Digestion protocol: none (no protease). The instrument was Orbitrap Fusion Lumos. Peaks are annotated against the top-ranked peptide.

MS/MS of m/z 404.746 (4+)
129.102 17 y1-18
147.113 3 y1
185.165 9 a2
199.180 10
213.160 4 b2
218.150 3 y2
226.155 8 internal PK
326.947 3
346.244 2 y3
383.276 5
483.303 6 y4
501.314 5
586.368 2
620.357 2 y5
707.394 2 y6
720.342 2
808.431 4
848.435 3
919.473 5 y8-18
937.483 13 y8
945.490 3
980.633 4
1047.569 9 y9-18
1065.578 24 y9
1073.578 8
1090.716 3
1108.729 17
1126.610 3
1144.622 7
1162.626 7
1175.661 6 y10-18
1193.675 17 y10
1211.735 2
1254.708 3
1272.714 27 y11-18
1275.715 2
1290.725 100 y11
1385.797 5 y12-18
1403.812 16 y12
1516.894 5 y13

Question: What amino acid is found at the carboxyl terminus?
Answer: K (lysine).

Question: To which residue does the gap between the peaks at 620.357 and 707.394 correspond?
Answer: It works out to 87.037, which fits serine (S) (residue mass 87.032).

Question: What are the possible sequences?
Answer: VLLPKKTESHHKAK
Match probability: 99%

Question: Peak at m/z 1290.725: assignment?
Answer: The ion y11 accounts for m/z 1290.725: the last 11 residues (PKKTESHHKAK), charge 1+.

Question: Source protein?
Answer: Histone H2A type 1-B/E (H2AC4, P04908), residues 115 to 128 (not unique: other genes encoding it, 6).

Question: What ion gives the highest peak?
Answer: m/z 1290.725 represents y11, namely the last 11 residues (PKKTESHHKAK), charge 1+.